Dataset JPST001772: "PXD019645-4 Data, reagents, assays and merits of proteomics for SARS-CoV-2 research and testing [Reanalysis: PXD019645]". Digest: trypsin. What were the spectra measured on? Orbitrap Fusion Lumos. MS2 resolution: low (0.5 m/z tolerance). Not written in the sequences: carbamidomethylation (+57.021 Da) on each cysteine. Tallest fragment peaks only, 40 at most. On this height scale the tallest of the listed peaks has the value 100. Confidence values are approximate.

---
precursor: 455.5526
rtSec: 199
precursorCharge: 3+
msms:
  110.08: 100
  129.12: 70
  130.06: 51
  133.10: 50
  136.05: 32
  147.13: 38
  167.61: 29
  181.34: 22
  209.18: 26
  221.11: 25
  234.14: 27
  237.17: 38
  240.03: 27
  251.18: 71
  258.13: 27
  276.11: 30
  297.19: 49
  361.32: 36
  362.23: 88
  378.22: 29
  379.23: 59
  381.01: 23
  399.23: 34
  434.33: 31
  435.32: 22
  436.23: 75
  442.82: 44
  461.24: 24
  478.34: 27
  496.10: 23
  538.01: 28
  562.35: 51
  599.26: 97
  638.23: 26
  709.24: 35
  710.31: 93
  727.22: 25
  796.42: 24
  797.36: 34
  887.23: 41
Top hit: KIHVCQYCEK, firm, 99%
Molecular formula: C58H93N17O17S2
Cleavages seen: 8 of 9
Residues whose order the peaks leave open: K1-I2
What each peak is: [(110.08, "Imm-H"), (599.26, "y(4)"), (362.23, "b(3)-17"), (436.23, "y(3)"), (129.12, "y(1)-18"), (379.23, "b(3)"), (562.35, "y(8)^2"), (887.23, "y(6)"), (147.13, "y(1)"), (136.05, "Imm-Y"), (276.11, "y(2)"), (258.13, "y(2)-18"), (478.34, "b(4)"), (240.03, "b(4)^2"), (638.23, "b(5)"), (727.22, "y(5)"), (461.24, "b(4)-17")]